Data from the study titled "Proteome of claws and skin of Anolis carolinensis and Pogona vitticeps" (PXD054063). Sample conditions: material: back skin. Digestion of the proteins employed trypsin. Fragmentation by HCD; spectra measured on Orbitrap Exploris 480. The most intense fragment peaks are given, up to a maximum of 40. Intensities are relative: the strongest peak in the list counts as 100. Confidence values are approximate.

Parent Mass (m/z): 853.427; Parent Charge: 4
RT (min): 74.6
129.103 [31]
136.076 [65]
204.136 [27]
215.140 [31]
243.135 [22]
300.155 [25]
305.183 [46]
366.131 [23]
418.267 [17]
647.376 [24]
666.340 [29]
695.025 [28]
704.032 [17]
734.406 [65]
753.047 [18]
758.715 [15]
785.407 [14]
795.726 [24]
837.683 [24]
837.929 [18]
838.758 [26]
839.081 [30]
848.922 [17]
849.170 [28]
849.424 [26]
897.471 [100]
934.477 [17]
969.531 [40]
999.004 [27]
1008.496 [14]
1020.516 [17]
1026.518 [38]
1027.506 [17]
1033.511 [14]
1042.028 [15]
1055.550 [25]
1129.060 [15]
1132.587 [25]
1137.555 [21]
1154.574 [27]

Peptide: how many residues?
29 amino acid residues.

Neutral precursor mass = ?
Neutral mass = 4 × (m/z − 1.00728) = 3409.679 Da.

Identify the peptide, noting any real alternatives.
IEGLKEDLAYLNKNHEELM[Oxidation]QEYSTQLTGK
Chance of being right: 99%
Other candidates: -

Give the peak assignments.
129.103 y1-H2O
136.076 imm Y
204.136 y2
215.140 a2
243.135 b2
300.155 b3
305.183 y3
418.267 y4
647.376 y6
666.340 b17^3
704.032 b18^3
734.406 y7
753.047 b19^3
785.407 b7
795.726 b20^3
838.758 b21^3
848.922 precursor-H2O^4
849.170 precursor-NH3^4
849.424 precursor-NH3^4 isotope
897.471 y8
934.477 b16^2
969.531 b9
999.004 b17^2
1008.496 y9-H2O
1026.518 y9
1055.550 b18^2
1129.060 b19^2
1132.587 b10
1137.555 y10-NH3
1154.574 y10